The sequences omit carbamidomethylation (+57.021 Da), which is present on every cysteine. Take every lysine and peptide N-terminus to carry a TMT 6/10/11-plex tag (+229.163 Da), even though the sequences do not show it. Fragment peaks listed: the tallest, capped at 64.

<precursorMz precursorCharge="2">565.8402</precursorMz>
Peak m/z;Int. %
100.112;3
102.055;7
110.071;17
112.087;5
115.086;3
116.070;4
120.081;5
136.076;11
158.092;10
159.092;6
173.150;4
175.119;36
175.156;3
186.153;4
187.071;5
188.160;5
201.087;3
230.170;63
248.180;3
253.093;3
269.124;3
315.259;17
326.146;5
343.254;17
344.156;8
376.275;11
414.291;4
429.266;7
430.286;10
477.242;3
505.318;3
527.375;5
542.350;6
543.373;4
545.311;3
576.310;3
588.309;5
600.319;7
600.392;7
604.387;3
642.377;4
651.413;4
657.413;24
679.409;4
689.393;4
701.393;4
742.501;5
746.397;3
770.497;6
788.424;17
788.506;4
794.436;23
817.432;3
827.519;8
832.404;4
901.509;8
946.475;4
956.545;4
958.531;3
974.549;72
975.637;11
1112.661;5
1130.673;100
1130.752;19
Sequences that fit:
- LSLGGLGER (confidence 0.99)
Elemental formula: C46[13C]4H88N13[15N]O15
Mass error: +0.0 ppm
Matched intensity: 52%
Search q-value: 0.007
Taxon: Homo sapiens
Neutral mass: 1129.666 Da
Order taken from the database: none
Peak assignments: 102.055 (Imm-E); 112.087 (Imm-R-NH3); 158.092 (y(1)-NH3); 175.119 (y(1)); 230.170 (tag ion); 315.259 (a(1)); 343.254 (b(1)); 344.156 (y(3)-NH3); 430.286 (b(2)); 543.373 (b(3)); 588.309 (y(6)); 600.392 (b(4)); 657.413 (b(5)); 701.393 (y(7)); 742.501 (a(6)); 770.497 (b(6)); 788.424 (y(8)); 827.519 (b(7)); 1130.673 (prec)

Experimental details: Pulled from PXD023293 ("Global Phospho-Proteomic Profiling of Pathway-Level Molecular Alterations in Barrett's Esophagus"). The specimen is from Homo sapiens. Sample details: material: esophageal biopsy; multiplexed: Barrett's esophagus, paired adjacent normal and non-Barrett's control biopsies. The protease used was trypsin. Instrument of acquisition: Q Exactive HF-X. Processing: isotope clusters collapsed and converted to charge 1; other peaks left as measured.